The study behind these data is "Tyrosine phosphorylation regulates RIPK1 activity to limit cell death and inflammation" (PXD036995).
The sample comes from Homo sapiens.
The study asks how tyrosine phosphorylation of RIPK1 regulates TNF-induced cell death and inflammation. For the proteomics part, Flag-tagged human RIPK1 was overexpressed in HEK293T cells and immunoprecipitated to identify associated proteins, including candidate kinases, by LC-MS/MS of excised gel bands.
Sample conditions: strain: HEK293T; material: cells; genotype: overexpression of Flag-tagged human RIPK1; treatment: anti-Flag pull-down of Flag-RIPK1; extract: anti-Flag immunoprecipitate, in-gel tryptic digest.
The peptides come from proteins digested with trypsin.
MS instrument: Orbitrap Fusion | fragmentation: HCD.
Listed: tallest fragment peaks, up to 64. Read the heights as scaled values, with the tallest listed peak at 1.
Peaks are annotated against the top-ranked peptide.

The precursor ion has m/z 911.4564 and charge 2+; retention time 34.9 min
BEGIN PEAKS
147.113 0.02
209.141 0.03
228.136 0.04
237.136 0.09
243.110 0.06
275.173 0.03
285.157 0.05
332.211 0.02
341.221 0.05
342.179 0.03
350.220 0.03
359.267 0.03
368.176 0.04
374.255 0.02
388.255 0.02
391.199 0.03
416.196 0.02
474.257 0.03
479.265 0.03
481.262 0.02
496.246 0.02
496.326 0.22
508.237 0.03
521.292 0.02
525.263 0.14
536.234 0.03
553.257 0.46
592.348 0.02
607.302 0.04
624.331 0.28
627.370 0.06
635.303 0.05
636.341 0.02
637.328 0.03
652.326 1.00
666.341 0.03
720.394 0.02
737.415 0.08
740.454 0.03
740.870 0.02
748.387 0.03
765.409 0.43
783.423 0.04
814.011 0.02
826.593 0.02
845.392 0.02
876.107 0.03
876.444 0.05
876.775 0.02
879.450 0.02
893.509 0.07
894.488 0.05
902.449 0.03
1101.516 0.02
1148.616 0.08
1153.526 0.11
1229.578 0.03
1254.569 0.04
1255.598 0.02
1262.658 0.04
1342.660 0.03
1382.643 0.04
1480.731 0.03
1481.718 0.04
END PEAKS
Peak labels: no ion series assigned
Sequence: no peptide assigned